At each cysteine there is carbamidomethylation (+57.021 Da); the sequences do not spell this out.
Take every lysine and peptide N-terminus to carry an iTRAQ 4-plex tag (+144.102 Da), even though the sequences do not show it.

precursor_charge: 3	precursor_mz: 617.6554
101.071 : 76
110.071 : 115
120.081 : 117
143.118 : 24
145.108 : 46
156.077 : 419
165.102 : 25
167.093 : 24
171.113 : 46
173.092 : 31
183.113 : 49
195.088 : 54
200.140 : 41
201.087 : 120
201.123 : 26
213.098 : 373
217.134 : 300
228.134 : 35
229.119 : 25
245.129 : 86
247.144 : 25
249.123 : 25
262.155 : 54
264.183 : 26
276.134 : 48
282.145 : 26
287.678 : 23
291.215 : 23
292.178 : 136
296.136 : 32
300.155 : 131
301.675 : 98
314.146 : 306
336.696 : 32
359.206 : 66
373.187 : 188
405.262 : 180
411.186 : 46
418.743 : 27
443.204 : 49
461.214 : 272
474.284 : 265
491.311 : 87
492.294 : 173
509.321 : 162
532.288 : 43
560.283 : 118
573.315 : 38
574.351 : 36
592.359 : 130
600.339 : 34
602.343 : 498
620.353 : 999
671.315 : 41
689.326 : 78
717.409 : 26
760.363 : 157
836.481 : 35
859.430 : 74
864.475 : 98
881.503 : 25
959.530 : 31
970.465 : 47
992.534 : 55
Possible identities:
#1 FLSQPFQVAEVFTGH	almost certain, 99%
Mods: only the fixed ones
Chemical formula: C85[13C]3H127N20[15N]O23
Monoisotopic mass: 1849.9485 Da
Precursor error: -2.2 ppm
Cleavages seen: 14 of 14
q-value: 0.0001
Protein's organism: Mus musculus
Precursor neutral mass: 1849.944 Da
Fragment assignments:
* 101.071 = imm(Q)
* 110.071 = imm(H)
* 120.081 = imm(F)
* 143.118 = internal-VA-CO
* 145.108 = cleaved tag
* 156.077 = y1
* 171.113 = internal-VA
* 173.092 = internal-AE-CO
* 183.113 = internal-LS-H2O
* 195.088 = y2-H2O
* 200.140 = internal-QV-CO
* 201.087 = internal-AE
* 201.123 = internal-LS
* 213.098 = y2
* 217.134 = internal-PF-CO
* 228.134 = internal-QV
* 229.119 = internal-EV
* 245.129 = internal-PF
* 247.144 = internal-VF
* 249.123 = internal-FT
* 264.183 = a1
* 276.134 = internal-FQ
* 282.145 = internal-VAE-H2O
* 292.178 = b1
* 296.136 = y3-H2O
* 300.155 = internal-VAE
* 314.146 = y3
* 373.187 = internal-QPF
* 405.262 = b2
* 443.204 = y4-H2O
* 461.214 = y4
* 474.284 = b3-H2O
* 492.294 = b3
* 560.283 = y5
* 592.359 = a4
* 602.343 = b4-H2O
* 620.353 = b4
* 671.315 = y6-H2O
* 689.326 = y6
* 717.409 = b5
* 760.363 = y7
* 836.481 = a6
* 859.430 = y8
* 864.475 = b6
* 970.465 = y9-NH3
* 992.534 = b7

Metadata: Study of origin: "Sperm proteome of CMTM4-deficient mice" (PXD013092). Species of origin: Mus musculus. The sample: material: sperm; itraq mix: Cmtm4 knockout and wild type. The digesting enzyme was trypsin. MS used: Q Exactive.